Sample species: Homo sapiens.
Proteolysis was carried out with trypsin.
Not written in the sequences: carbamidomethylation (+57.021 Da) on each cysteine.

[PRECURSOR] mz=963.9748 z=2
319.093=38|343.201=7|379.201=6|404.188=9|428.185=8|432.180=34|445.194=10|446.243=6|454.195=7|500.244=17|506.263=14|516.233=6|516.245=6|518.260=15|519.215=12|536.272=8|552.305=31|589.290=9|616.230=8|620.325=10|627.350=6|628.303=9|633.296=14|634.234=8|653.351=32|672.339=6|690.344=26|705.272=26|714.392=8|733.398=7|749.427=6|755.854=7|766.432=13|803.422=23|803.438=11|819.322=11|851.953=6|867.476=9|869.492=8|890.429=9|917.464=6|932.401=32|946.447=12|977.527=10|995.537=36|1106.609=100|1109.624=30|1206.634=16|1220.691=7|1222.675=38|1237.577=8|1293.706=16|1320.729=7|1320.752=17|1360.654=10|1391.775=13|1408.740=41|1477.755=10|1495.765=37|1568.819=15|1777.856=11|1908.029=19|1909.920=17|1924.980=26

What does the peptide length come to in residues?
Length: 16 residues.

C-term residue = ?
K, that is, lysine.

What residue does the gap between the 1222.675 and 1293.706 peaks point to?
For a gap of 71.031, the match is alanine (A), with residue mass 71.037.

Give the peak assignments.
- y4, 552.305
- y5 +T, 653.351
- y6 +L, 766.432
- y7 +T, 867.476
- y8 +Q, 995.537
- y10 +NL, 1222.675
- y11 +A, 1293.706
- y12 +D, 1408.740
- y13 +S, 1495.765
- b2 +(+42.01)-M(+15.99)E, 319.093
- b3 +L, 432.180
- b4 +S, 519.215
- b5 +D, 634.234
- b6 +A, 705.272
- b7 +N, 819.322
- b8 +L, 932.401
- y8-H2O, 977.527
- y13-H2O, 1477.755
- b5-H2O, 616.230
- a3, 404.188
- int. ELSD, 445.194

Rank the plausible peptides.
(+42.01)-M(+15.99)ELSDANLQTLTEYLK
Confidence: 99%
Other possibilities: none in contention

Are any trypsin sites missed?
Count: 0.

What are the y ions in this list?
y4, y5, y6, y7, y8, y10, y11, y12 and y13.

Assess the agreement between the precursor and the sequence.
The calculated value is m/z 963.9719, and the resulting error is +3.0 ppm.

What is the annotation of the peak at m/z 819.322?
It is b7 at m/z 819.322: the first 7 residues (MELSDAN), charge 1+.